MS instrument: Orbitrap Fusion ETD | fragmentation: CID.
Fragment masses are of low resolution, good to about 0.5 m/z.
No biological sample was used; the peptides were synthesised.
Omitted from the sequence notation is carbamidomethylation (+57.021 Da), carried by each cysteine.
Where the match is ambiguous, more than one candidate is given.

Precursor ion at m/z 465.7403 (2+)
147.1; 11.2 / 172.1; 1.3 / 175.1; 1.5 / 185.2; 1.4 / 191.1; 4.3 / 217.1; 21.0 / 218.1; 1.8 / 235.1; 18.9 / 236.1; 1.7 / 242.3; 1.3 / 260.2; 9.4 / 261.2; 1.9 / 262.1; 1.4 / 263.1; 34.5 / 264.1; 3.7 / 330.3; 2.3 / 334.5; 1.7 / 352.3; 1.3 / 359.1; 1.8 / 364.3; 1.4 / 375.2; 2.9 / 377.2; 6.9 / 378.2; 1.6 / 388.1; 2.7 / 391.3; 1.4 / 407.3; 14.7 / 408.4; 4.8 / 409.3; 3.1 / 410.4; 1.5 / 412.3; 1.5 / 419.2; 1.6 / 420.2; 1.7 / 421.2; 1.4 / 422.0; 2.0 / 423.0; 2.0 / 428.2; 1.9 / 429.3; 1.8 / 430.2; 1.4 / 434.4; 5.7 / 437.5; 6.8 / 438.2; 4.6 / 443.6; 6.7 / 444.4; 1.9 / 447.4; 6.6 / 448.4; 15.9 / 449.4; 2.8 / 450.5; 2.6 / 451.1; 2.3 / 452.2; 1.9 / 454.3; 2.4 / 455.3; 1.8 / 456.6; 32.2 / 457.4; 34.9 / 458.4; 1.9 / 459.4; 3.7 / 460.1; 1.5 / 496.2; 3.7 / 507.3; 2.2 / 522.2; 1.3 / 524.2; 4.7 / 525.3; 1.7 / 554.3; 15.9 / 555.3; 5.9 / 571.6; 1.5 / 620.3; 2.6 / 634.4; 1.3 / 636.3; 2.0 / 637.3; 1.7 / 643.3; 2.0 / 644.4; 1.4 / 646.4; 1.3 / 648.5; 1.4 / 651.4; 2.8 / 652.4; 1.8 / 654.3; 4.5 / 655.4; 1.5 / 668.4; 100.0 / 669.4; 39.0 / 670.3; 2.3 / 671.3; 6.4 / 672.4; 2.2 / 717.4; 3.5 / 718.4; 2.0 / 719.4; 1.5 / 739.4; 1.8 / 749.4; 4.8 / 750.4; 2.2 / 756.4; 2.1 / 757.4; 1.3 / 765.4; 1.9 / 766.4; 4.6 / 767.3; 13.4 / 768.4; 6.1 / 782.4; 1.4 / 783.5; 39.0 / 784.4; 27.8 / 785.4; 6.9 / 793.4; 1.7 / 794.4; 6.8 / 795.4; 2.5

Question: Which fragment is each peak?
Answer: 147.1 y(1) +K | 260.2 y(2) +I | 407.3 y(3) +F | 554.3 y(4) +F | 668.4 y(5) +N | 783.5 y(6) +D | 263.1 b(2) +FD | 377.2 b(3) +N | 524.2 b(4) +F | 671.3 b(5) +F | 651.4 y(5)-NH3 | 507.3 b(4)-NH3 | 654.3 b(5)-NH3 | 767.3 b(6)-NH3 | 235.1 a(2) | 496.2 a(4) | 756.4 a(6) | 456.6 p-H2O^2 | 378.2 b(3)+i | 408.4 y(3)+i | 525.3 b(4)+i | 555.3 y(4)+i | 655.4 b(5)-NH3+i | 669.4 y(5)+i | 672.4 b(5)+i | 768.4 b(6)-NH3+i

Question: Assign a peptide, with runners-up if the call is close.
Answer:
- FDNFFIK, 0.99

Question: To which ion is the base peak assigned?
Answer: m/z 668.4 corresponds to y(5), i.e. the last 5 residues (NFFIK), charge 1+.